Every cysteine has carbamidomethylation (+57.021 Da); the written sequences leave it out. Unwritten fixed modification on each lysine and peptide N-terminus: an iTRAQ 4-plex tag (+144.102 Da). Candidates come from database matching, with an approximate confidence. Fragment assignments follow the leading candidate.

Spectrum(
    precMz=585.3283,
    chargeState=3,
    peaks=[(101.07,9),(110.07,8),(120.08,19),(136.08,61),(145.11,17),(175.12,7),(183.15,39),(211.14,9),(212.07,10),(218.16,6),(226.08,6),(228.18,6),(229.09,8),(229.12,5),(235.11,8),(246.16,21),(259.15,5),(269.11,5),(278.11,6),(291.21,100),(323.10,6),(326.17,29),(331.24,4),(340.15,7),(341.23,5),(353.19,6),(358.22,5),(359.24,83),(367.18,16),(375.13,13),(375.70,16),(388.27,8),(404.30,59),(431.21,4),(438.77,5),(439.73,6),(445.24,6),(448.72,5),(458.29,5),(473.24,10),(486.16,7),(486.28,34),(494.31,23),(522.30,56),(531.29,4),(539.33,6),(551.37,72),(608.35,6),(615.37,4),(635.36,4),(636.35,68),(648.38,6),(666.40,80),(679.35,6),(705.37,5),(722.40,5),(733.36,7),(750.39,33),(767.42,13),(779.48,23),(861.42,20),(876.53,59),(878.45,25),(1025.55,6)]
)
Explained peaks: 101.07 = immonium Q | 120.08 = immonium F | 136.08 = immonium Y | 145.11 = tag ion | 183.15 = int. PI-CO | 211.14 = int. PI | 218.16 = a1 | 229.09 = int. NN | 229.12 = int. ID | 246.16 = b1 | 278.11 = int. YN | 291.21 = y1 | 326.17 = int. PID | 331.24 = a2 | 341.23 = b2-H2O | 359.24 = b2 | 404.30 = y2 | 438.77 = y6++ | 473.24 = int. PIDF | 494.31 = a3 | 522.30 = b3 | 551.37 = y3 | 608.35 = a4 | 636.35 = b4 | 648.38 = y4-H2O | 666.40 = y4 | 722.40 = a5 | 733.36 = b5-NH3 | 750.39 = b5 | 779.48 = y5 | 861.42 = b6-NH3 | 876.53 = y6 | 878.45 = b6
Suggested sequence: TLYNNQPIDFLK [almost certain, 99%]
Precursor mass error: -1.3 ppm
Backbone bonds with an ion: 11 of 11
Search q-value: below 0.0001
Protein match: Bleomycin hydrolase (Blmh, Q8R016)
Organism: Mus musculus
Order not shown by the fragments: none

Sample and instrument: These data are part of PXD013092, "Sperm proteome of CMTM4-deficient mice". This one is from Mus musculus. Sample details: material: sperm; itraq mix: Cmtm4 knockout and wild type. Digestion protease: trypsin. Measurements were performed with Q Exactive as the instrument.